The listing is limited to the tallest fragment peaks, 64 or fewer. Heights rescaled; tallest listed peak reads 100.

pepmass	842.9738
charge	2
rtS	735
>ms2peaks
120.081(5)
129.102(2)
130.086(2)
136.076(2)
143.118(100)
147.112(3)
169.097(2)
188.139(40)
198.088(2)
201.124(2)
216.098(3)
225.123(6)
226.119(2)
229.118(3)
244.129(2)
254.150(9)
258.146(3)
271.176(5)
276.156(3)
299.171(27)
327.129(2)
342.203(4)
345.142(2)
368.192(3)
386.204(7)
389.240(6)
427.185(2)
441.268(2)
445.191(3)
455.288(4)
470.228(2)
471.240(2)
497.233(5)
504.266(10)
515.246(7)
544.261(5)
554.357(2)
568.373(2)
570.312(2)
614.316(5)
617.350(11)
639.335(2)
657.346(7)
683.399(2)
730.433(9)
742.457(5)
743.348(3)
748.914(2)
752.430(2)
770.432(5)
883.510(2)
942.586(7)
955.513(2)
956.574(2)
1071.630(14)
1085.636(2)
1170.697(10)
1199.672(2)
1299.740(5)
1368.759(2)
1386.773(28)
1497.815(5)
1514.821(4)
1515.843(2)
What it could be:
1. [+57.0215]-LQSEVEVLIIDLEK - 0.85
PTMs: carbamidomethylation on the N-terminus
Chemical formula: C75H129N17O26
Calculated mass: 1683.9295 Da
Error: +2.1 ppm
Matched intensity: 73%
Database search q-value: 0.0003
Precursor neutral mass: 1683.933 Da
Fragment matches:
143.118	a1
1386.773	y12
299.171	b2
1071.630	y9
617.350	y5
1170.697	y10
504.266	y4
730.433	y6
386.204	b3
515.246	b4
942.586	y8
389.240	y3
1299.740	y11
497.233	b4-H2O
271.176	a2
1497.815	y13-NH3
614.316	b5
455.288	internal EVLI
342.203	internal EVL
1514.821	y13
147.112	y1
216.098	internal QS
445.191	internal SEVE
368.192	b3-H2O
258.146	y2-H2O
276.156	y2
229.118	internal EV
748.914	y13-H2O++
129.102	y1-H2O
198.088	internal QS-H2O
1368.759	y12-H2O
345.142	internal QSE
201.124	internal EV-CO
327.129	internal QSE-H2O
130.086	y1-NH3
441.268	internal VEVL
955.513	b8

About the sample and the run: The sample: material: dried whole insect powder. The digestion used trypsin. MS used: Q Exactive HF.